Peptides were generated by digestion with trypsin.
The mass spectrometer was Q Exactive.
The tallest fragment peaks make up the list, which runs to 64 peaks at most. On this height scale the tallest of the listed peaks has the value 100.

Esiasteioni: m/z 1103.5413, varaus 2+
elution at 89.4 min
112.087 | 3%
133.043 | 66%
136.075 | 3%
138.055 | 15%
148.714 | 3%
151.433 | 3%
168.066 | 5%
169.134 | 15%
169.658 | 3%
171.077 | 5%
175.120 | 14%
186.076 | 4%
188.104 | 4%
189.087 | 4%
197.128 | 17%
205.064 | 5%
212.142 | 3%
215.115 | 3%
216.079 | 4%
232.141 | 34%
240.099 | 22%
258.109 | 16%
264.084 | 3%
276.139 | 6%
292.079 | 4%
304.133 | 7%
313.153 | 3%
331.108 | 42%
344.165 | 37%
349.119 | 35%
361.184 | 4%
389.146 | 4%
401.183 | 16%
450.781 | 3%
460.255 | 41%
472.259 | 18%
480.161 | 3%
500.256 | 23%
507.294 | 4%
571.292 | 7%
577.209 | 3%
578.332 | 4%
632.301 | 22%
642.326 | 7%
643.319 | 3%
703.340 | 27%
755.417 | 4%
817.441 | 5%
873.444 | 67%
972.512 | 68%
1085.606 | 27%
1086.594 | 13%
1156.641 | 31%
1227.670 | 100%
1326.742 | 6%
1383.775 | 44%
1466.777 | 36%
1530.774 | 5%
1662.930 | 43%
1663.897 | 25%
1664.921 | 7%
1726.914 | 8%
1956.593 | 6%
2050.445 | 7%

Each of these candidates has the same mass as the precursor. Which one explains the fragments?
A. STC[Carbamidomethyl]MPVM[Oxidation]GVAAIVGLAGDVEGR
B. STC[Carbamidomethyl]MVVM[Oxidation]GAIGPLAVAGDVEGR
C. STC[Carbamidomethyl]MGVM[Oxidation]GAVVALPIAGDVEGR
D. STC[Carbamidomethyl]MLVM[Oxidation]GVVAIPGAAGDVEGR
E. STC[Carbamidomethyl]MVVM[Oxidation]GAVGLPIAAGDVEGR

It's A: STC[Carbamidomethyl]MPVM[Oxidation]GVAAIVGLAGDVEGR.

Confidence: 0.99
Peak assignments: 175.120 y1 +R, 232.141 y2 +G, 361.184 y3 +E, 460.255 y4 +V, 632.301 y6 +GD, 703.340 y7 +A, 873.444 y9 +GL, 972.512 y10 +V, 1085.606 y11 +I, 1156.641 y12 +A, 1227.670 y13 +A, 1326.742 y14 +V, 1383.775 y15 +G, 1726.914 y18 +PVM[Oxidation], 189.087 b2 +ST, 349.119 b3 +C[Carbamidomethyl], 480.161 b4 +M, 577.209 b5 +P, 215.115 y2-NH3, 1662.930 y18-CH4SO, 171.077 b2-H2O, 331.108 b3-H2O, 169.134 int(PV-CO), 197.128 int(PV), 205.064 int(M[Oxidation]G), 264.084 int(C[Carbamidomethyl]M-CO), 292.079 int(C[Carbamidomethyl]M), 304.133 int(VM[Oxidation]G), 344.165 int(PVM[Oxidation]), 401.183 int(PVM[Oxidation]G), 500.256 int(PVM[Oxidation]GV), 571.292 int(PVM[Oxidation]GVA), 112.087 imm. R-NH3, 133.043 imm. C(cam)